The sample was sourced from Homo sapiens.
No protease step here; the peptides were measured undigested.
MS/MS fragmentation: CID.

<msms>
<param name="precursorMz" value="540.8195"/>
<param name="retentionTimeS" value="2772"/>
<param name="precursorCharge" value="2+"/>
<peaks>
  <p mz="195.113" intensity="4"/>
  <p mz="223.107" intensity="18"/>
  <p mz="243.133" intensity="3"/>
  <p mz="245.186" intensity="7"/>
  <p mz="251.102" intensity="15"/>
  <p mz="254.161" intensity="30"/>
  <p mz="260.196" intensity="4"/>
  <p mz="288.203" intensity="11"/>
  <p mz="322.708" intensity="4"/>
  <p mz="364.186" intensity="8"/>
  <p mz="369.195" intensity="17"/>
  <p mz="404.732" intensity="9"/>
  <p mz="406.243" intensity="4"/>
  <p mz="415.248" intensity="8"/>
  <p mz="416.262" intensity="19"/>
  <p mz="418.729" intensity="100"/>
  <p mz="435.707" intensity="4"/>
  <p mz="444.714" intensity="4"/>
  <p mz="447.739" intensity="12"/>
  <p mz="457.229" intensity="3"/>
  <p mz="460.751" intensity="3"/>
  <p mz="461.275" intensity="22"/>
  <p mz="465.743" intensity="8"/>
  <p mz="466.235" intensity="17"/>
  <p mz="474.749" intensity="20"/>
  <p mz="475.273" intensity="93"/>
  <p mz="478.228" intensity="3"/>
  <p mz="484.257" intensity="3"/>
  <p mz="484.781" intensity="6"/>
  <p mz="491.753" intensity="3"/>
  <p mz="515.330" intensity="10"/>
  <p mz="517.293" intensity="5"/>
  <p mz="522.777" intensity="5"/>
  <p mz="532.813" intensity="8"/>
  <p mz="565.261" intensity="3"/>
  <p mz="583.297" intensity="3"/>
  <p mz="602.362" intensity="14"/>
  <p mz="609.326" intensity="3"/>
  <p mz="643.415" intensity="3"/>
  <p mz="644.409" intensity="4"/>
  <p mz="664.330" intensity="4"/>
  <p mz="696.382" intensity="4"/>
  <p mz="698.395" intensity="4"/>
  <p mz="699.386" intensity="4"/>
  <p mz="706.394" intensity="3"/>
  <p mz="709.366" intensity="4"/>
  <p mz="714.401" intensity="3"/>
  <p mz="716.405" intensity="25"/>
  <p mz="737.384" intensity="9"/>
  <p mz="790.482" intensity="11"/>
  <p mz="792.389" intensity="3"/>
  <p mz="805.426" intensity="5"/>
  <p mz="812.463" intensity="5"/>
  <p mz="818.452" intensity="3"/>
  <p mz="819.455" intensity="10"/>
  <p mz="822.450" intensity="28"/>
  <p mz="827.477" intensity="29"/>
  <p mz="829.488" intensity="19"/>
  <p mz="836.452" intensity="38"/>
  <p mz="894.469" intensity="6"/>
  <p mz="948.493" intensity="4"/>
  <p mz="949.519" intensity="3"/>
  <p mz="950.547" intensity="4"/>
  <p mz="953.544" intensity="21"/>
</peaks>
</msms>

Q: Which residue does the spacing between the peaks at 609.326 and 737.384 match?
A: The residue matching the gap of 128.058 is glutamine (Q), residue mass 128.059.

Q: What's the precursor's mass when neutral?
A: Evaluating 2 × (m/z − 1.00728) gives 1079.624 Da.

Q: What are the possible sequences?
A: RPHAFQVIL
Match confidence: 0.98

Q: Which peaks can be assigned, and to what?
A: 245.186: y2 | 254.161: b2 | 369.195: b6(2+) | 418.729: b7(2+) | 475.273: b8(2+) | 609.326: b5 | 737.384: b6 | 827.477: y7 | 836.452: b7
Further peaks fit a co-eluting peptide: KYFAQALKL [z=2] - 260.196: y2 | 643.415: y6 | 709.366: b6 | 790.482: y7 | 822.450: b7 | 950.547: b8 | 953.544: y8